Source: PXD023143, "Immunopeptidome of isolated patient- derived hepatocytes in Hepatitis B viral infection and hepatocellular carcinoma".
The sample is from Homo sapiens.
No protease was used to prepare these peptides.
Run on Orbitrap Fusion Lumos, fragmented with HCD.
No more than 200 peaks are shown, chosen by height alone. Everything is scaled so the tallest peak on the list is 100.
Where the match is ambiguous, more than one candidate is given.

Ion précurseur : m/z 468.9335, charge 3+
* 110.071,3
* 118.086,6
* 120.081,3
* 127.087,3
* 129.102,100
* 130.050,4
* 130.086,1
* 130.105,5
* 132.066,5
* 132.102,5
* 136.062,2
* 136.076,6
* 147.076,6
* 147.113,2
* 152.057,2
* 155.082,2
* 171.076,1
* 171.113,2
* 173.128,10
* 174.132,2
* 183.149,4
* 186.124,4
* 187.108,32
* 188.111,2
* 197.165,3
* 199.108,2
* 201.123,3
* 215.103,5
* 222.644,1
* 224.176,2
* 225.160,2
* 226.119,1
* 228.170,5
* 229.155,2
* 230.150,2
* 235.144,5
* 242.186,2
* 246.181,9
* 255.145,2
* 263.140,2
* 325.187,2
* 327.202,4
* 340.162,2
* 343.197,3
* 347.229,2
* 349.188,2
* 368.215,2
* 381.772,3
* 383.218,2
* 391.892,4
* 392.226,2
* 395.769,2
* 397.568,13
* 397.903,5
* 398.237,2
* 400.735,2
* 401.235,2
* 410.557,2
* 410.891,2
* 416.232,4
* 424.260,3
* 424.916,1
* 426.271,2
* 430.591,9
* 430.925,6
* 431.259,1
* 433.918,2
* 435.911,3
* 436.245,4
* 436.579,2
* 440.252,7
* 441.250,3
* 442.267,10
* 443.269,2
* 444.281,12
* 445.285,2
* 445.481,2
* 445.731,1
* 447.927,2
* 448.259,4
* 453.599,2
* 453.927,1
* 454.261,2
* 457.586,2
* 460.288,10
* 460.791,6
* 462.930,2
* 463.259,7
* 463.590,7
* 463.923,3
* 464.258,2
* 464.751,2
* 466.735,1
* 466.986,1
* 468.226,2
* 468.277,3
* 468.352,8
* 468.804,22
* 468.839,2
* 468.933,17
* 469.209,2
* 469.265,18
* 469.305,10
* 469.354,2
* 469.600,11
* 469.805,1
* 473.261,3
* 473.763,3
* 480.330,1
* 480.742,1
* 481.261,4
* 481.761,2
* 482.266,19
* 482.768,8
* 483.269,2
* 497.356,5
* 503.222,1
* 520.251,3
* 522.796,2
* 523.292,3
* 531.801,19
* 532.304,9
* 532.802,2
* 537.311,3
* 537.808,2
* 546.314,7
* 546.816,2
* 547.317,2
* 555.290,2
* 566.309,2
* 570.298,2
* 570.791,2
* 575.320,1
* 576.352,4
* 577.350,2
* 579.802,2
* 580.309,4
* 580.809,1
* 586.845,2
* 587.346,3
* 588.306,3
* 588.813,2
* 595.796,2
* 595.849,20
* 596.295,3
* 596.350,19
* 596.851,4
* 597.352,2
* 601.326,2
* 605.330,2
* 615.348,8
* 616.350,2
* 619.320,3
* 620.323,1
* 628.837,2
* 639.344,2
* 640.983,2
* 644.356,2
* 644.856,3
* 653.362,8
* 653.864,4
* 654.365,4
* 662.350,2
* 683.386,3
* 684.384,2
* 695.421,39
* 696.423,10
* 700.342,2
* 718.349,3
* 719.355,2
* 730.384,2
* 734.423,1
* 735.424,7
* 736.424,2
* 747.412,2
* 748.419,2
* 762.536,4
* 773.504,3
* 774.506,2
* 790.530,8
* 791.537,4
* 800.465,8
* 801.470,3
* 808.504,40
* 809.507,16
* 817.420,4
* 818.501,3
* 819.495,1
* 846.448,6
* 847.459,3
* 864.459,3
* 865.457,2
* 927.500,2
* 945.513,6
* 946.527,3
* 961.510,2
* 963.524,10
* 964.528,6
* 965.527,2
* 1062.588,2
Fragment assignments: 118.09 is y1, 246.18 is y2, 347.23 is y3, 444.28 is y4, 222.64 is y4^2, 615.35 is y6, 800.47 is y8, 400.74 is y8^2, 963.52 is y9, 482.27 is y9^2, 1062.59 is y10, 531.80 is y10^2, 595.85 is y11^2, 397.57 is y11^3, 430.59 is y12^3, 215.10 is b2, 343.20 is b3, 442.27 is b4, 605.33 is b5, 662.35 is b6, 961.51 is b9, 481.26 is b9^2, 580.31 is b11^2, 644.36 is b12^2, 228.17 is y2-18, 229.16 is y2-17, 426.27 is y4-18, 945.51 is y9-18, 473.26 is y9-18^2, 522.80 is y10-18^2, 523.29 is y10-17^2, 586.85 is y11-18^2, 325.19 is b3-18, 424.26 is b4-18, 588.31 is b5-17, 187.11 is a2, 462.93 is precursor-18^3, 463.26 is precursor-17^3, 468.93 is precursor^3, 327.20 is PTK internal, 349.19 is YGK internal, 448.26 is KVYG internal, 136.08 is imm. Y, 188.11 is a2 iso1, 397.90 is y11^3 iso1, 398.24 is y11^3 iso2, 401.24 is y8^2 iso1, 430.93 is y12^3 iso1, 431.26 is y12^3 iso2, 443.27 is b4 iso1, 445.29 is y4 iso1, 463.59 is precursor-17^3 iso1, 463.92 is precursor-17^3 iso2, 464.26 is precursor-17^3 iso3, 469.27 is precursor^3 iso1, 469.60 is precursor^3 iso2, 473.76 is y9-18^2 iso1, 481.76 is b9^2 iso1, 482.77 is y9^2 iso1, 483.27 is y9^2 iso2, 532.30 is y10^2 iso1, 532.80 is y10^2 iso2, 580.81 is b11^2 iso1, 587.35 is y11-18^2 iso1, 596.35 is y11^2 iso1, 596.85 is y11^2 iso2, 597.35 is y11^2 iso3, 616.35 is y6 iso1, 644.86 is b12^2 iso1, 801.47 is y8 iso1, 964.53 is y9 iso1, 965.53 is y9 iso2
Shortlist:
1) DVKVYGKGNPTKV 0.99
PTMs: none
Precursor mass error: +1.0 ppm
Share of listed intensity explained: 42%
Protein match: Carbamoyl-phosphate synthase [ammonia], mitochondrial (CPS1, P31327)
Location: 208-220
Precursor neutral mass: 1403.779 Da
Residues the ladder does not order: G8-N9